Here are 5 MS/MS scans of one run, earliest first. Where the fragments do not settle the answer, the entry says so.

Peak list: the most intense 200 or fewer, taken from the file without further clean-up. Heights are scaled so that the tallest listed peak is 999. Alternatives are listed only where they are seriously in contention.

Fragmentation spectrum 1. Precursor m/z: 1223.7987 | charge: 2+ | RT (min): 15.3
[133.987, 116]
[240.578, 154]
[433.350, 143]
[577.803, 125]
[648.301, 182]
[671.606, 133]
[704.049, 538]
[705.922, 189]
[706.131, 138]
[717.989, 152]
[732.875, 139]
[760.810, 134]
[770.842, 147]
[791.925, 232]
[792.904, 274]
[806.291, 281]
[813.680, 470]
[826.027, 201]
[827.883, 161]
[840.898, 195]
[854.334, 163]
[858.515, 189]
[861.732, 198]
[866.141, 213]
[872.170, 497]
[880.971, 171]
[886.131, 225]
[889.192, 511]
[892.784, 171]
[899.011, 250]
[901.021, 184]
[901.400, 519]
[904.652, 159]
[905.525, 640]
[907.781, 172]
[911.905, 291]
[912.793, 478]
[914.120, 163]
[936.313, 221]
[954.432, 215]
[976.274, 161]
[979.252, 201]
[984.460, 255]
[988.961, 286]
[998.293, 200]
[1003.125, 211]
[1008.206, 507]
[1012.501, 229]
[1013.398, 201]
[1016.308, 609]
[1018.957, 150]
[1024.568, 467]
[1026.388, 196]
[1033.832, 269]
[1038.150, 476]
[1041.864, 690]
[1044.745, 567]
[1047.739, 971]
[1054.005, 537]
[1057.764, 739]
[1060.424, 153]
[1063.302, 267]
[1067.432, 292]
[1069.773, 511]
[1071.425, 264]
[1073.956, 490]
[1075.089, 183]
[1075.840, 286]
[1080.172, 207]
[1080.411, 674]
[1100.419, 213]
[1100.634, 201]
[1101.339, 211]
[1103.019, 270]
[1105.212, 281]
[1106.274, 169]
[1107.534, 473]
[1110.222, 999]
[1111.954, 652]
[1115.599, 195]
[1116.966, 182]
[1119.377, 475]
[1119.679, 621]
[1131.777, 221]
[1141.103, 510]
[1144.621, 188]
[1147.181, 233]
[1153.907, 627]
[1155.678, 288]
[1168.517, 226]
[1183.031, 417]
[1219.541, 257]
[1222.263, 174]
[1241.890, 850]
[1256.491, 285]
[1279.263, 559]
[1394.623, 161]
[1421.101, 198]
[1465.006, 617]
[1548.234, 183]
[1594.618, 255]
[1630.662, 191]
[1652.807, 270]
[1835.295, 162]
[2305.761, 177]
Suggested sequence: no confident match

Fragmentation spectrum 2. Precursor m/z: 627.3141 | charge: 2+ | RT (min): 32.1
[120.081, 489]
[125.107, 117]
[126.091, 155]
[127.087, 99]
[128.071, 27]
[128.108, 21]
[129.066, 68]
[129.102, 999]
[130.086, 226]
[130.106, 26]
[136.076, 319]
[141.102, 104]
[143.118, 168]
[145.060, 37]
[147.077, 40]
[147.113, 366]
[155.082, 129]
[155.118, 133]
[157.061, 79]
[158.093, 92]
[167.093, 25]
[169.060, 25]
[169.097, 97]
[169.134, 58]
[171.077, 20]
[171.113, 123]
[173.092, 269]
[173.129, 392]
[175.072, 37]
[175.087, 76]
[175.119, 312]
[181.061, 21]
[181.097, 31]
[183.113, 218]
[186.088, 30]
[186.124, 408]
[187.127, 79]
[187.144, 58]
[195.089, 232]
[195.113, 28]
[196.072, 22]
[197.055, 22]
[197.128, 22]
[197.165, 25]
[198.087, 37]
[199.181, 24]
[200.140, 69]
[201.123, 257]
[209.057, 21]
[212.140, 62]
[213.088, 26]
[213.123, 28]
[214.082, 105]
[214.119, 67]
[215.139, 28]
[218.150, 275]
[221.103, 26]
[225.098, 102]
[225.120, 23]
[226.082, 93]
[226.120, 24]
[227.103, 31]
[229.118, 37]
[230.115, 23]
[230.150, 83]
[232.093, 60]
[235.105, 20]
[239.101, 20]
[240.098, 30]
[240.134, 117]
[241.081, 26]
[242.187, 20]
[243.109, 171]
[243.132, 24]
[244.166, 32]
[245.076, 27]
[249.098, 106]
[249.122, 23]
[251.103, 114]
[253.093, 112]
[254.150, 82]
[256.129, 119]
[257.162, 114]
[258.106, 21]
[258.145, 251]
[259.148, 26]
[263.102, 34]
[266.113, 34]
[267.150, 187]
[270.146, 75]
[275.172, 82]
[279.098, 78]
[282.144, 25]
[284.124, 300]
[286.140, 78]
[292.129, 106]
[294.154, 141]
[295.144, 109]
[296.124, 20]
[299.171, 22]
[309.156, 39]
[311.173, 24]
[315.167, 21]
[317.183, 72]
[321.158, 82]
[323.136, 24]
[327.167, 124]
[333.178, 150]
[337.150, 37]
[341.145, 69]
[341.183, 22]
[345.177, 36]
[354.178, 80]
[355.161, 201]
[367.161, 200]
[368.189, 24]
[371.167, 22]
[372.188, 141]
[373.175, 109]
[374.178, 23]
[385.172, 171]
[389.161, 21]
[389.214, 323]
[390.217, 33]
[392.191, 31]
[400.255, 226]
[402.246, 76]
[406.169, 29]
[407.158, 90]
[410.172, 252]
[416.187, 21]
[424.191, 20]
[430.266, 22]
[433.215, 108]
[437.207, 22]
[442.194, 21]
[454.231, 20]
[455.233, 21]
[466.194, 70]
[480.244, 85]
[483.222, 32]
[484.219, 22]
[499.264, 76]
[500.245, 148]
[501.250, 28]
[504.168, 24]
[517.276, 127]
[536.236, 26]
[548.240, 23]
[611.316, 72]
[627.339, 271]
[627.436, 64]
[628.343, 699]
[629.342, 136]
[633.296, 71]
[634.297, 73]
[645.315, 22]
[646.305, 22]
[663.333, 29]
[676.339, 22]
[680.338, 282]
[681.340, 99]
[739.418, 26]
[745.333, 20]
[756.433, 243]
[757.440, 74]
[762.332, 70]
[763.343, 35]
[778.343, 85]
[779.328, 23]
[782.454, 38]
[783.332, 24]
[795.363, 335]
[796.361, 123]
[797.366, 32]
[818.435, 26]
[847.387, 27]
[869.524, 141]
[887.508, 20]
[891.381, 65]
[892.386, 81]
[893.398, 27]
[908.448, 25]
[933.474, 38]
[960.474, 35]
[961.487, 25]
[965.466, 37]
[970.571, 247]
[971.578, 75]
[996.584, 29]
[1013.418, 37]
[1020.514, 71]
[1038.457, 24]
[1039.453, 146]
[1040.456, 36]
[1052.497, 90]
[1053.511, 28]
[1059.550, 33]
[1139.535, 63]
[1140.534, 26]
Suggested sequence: LSSGIDYQNQK selected as M+1
Estimated probability: 90%
Peaks accounted for:
129.102,y1-H2O
130.086,y1-NH3
130.106,y1-H2O M+1
136.076,immonium Y
147.113,y1
173.129,a2
183.113,b2-H2O
201.123,b2
214.082,SSG-H2O internal
232.093,SSG internal
257.162,y2-H2O
258.145,y2-NH3
259.148,y2-NH3 M+1
270.146,b3-H2O
275.172,y2
286.140,GID internal
317.183,a4
327.167,b4-H2O
345.177,b4
371.167,QNQ internal
372.188,y3-NH3
373.175,SGID internal
374.178,SGID internal M+1
389.214,y3
390.217,y3 M+1
406.169,YQN internal
407.158,DYQ internal
499.264,y4-H2O
500.245,y4-NH3
501.250,y4-NH3 M+1
517.276,y4
680.338,y5
681.340,y5 M+1
778.343,y6-NH3
795.363,y6
796.361,y6 M+1
797.366,y6 M+2
847.387,b8-NH3
908.448,y7
965.466,y8
1052.497,y9
1139.535,y10
1140.534,y10 M+1

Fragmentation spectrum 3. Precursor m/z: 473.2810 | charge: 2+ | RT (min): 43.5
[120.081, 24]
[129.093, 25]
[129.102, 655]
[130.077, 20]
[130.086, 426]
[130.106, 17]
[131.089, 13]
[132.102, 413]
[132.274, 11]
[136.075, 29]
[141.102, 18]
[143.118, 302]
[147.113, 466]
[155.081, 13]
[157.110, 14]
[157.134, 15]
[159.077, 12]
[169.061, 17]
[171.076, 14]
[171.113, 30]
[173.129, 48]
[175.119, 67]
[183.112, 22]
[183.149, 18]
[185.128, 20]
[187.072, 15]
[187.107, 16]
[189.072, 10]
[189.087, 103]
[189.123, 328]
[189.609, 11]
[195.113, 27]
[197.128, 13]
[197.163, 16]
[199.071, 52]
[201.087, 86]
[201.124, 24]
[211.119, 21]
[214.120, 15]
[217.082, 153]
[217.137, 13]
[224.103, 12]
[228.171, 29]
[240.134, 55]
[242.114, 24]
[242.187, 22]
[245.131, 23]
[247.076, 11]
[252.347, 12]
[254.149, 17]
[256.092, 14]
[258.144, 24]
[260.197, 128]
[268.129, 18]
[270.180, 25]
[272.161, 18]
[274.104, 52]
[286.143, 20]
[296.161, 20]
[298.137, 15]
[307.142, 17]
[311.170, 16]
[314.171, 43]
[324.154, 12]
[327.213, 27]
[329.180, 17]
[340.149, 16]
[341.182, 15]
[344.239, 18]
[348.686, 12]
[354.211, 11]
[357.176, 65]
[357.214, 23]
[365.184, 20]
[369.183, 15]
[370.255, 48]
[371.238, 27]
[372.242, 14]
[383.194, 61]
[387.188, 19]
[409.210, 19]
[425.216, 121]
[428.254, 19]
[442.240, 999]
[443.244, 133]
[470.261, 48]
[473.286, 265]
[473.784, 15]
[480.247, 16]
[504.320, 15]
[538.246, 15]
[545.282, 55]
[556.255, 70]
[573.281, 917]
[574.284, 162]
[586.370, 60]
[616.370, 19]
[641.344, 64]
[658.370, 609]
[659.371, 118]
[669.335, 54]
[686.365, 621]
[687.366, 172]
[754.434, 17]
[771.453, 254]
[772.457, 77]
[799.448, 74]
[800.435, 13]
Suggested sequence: RAVDMLIK
Estimated probability: 75%
Peaks accounted for:
129.102,y1-H2O
130.086,y1-NH3
130.106,y1-H2O M+1
131.089,y1-NH3 M+1
143.118,AV-CO internal
147.113,y1
171.113,AV internal
211.119,b2-NH3
217.137,ML-CO internal
242.187,y2-H2O
245.131,ML internal
247.076,DM internal
260.197,y2
327.213,b3
425.216,b4-NH3
442.240,b4
443.244,b4 M+1
504.320,y4
545.282,a5
556.255,b5-NH3
573.281,b5
574.284,b5 M+1
658.370,a6
659.371,a6 M+1
669.335,b6-NH3
686.365,b6
687.366,b6 M+1
771.453,a7
772.457,a7 M+1
799.448,b7

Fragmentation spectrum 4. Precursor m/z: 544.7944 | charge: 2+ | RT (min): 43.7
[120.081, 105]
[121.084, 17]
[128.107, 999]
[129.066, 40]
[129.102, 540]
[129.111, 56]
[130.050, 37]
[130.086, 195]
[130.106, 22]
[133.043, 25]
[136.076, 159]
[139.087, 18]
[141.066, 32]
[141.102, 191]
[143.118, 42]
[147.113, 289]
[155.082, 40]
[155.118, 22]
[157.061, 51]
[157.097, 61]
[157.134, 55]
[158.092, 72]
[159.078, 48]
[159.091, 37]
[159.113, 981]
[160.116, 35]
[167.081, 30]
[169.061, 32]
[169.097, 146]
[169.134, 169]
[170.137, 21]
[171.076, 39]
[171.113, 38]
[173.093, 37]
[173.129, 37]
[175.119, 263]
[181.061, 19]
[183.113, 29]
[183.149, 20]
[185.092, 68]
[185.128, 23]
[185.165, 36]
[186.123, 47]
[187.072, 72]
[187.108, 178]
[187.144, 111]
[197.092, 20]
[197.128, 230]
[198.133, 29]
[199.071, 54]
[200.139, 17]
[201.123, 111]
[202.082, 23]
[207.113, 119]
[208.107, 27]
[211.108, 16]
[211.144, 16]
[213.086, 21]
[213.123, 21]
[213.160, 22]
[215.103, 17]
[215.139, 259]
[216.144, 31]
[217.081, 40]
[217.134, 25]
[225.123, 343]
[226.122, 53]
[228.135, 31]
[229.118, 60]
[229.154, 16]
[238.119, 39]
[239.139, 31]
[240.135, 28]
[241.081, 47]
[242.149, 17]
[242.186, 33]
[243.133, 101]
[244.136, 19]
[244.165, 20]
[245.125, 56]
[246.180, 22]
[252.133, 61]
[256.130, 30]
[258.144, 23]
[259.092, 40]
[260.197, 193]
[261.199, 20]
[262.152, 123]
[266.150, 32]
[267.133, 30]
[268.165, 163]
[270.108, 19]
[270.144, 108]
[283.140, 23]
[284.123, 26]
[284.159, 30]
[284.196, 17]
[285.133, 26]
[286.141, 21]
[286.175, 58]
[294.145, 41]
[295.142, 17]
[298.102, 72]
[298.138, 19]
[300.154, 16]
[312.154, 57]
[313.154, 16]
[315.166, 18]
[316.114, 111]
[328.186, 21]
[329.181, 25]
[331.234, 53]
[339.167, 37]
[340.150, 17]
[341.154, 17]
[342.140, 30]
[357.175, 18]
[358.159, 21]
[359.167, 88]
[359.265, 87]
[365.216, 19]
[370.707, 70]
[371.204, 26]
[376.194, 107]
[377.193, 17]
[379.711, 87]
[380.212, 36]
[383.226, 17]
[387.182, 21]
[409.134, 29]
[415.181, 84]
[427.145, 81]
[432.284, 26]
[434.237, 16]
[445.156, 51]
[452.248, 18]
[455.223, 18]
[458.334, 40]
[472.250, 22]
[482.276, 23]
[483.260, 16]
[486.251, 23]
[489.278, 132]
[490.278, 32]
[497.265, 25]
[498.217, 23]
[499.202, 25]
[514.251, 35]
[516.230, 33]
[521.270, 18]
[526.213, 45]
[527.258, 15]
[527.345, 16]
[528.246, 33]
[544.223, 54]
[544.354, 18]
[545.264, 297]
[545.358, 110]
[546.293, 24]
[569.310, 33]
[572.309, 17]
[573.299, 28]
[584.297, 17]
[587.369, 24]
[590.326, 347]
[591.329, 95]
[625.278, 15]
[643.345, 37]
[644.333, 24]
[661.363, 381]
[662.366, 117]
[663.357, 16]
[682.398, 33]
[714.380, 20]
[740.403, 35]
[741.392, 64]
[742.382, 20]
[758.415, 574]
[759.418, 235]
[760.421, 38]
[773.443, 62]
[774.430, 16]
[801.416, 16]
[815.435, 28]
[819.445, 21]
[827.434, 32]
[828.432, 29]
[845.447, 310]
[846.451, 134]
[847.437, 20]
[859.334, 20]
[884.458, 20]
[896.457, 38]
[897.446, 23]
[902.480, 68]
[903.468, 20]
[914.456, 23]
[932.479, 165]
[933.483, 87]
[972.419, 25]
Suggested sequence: SVEGEEVVLK
Estimated probability: 85%
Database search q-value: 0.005 | Species: Treponema denticola
Peaks accounted for:
129.102,y1-H2O
130.086,y1-NH3
147.113,y1
159.113,a2
160.116,a2 M+1
169.097,b2-H2O
187.108,b2
242.186,y2-H2O
260.197,y2
261.199,y2 M+1
298.138,b3-H2O
359.265,y3
458.334,y4
773.443,y7
902.480,y8

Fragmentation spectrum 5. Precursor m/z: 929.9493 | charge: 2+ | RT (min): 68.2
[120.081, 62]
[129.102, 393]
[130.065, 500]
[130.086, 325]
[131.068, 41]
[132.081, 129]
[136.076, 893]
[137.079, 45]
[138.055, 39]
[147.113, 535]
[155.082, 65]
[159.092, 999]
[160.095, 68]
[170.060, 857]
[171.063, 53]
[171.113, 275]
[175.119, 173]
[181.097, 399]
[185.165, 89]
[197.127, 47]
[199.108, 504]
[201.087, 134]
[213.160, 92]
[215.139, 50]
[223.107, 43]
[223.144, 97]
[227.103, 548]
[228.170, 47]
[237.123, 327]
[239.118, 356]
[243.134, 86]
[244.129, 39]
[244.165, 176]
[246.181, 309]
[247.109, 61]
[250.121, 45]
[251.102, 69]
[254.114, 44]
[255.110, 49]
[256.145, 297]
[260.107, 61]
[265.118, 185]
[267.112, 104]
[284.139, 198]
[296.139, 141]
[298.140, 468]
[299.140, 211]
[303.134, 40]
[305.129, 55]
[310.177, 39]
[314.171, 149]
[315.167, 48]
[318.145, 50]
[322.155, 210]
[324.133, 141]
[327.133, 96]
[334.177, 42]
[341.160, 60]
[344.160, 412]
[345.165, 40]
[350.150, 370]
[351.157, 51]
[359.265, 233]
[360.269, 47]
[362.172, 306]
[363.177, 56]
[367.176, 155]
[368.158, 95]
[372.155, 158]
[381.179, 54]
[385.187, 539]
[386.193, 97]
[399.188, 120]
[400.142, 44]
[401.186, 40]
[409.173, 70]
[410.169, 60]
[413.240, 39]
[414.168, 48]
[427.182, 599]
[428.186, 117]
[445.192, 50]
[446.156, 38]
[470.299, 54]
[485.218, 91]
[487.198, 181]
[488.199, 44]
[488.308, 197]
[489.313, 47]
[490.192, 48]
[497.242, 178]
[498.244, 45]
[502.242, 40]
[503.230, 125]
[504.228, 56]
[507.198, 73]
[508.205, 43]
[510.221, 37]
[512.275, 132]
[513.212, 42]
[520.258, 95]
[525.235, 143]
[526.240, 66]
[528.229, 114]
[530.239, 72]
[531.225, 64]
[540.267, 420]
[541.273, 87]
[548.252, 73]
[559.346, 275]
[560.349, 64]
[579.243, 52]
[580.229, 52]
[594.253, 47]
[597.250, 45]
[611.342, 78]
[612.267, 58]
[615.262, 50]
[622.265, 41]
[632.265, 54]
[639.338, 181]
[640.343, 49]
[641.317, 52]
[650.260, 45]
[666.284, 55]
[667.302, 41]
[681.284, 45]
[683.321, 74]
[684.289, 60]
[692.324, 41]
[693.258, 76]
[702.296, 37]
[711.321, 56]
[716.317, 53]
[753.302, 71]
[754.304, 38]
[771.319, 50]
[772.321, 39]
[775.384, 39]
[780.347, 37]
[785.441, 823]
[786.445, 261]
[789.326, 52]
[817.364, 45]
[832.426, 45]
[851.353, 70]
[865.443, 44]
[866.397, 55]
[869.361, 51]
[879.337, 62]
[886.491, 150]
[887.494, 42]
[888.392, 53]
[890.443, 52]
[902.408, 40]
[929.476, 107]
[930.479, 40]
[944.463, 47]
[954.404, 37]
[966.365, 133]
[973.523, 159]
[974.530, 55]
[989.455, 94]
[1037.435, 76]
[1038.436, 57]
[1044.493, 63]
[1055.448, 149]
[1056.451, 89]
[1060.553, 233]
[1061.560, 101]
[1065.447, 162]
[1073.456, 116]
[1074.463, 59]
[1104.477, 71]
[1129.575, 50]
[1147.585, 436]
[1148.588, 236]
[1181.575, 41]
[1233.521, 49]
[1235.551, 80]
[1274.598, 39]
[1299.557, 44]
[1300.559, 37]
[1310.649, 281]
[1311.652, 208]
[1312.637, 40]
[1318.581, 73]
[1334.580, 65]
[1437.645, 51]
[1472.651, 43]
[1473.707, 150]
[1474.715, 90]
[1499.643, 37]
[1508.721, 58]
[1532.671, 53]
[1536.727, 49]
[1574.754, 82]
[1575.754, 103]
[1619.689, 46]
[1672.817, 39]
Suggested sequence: unidentified

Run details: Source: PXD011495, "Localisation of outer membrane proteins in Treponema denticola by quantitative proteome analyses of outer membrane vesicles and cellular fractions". Organism(s): Treponema denticola ATCC 35405. Label-free proteomics of Treponema denticola outer membrane vesicles and cellular fractions to localise outer membrane proteins and lipoproteins. Whole cell samples are compared with other fractions across replicates. Sample conditions: strain: ATCC 35405. The enzyme used for digestion was trypsin. The spectra were recorded on Q Exactive.